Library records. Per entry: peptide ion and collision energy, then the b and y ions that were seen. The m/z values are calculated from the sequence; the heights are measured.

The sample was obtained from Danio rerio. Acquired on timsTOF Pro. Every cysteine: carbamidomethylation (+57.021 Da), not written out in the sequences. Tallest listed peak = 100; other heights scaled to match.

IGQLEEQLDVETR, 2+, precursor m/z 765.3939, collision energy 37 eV
276.17	80	y2
299.17	100	b3
405.21	17	y3
412.26	39	b4
504.28	83	y4
541.30	48	b5
619.30	69	y5
670.34	59	b6
732.39	100	y6
798.40	17	b7
860.45	76	y7
911.48	54	b8
989.49	89	y8
1026.51	17	b9
1118.53	50	y9
1231.62	52	y10
1359.68	44	y11

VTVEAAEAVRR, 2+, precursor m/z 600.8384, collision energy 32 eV
429.23	47	b4
500.27	100	b5
501.33	42	y4
630.37	25	y5
701.41	96	y6
772.44	62	y7
901.48	20	y8

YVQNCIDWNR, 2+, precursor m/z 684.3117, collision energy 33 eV
391.20	21	b3
475.24	41	y3
505.24	100	b4
590.27	48	y4
703.35	18	y5
977.43	92	y7
1105.48	30	y8

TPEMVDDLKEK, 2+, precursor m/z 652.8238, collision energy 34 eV
276.16	30	y2
328.15	52	b3
404.25	100	y3
459.19	56	b4
517.33	65	y4
558.26	13	b5
632.36	34	y5
673.29	29	b6
747.39	71	y6
788.31	57	b7
846.46	47	y7
901.40	71	b8
977.50	68	y8
1029.49	40	b9
1106.54	40	y9

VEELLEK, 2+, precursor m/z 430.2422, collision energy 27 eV
229.12	15	b2
276.16	37	y2
358.16	35	b3
389.24	59	y3
471.24	54	b4
502.32	38	y4
631.37	100	y5
760.41	91	y6

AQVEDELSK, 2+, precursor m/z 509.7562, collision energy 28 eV
234.14	50	y2
299.17	72	b3
347.23	51	y3
476.27	53	y4
591.30	81	y5
720.34	100	y6
819.41	78	y7
947.47	51	y8

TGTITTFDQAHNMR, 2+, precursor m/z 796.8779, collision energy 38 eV
260.12	87	b3
306.16	62	y2
373.21	41	b4
420.20	75	y3
474.26	23	b5
557.26	35	y4
575.30	15	b6
628.30	100	y5
722.37	14	b7
756.36	20	y6
837.40	13	b8
871.38	10	y7
965.46	6	b9
1018.45	48	y8
1036.49	8	b10
1119.50	51	y9
1173.55	6	b11
1220.55	13	y10
1333.63	6	y11
1418.64	3	b13

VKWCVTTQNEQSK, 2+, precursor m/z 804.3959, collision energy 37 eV
414.25	100	b3
491.25	52	y4
574.28	83	b4
605.29	53	y5
673.35	25	b5
733.35	64	y6
774.40	14	b6
834.40	55	y7
935.44	70	y8
1034.51	23	y9
1117.55	38	b9
1194.54	25	y10
1380.62	20	y11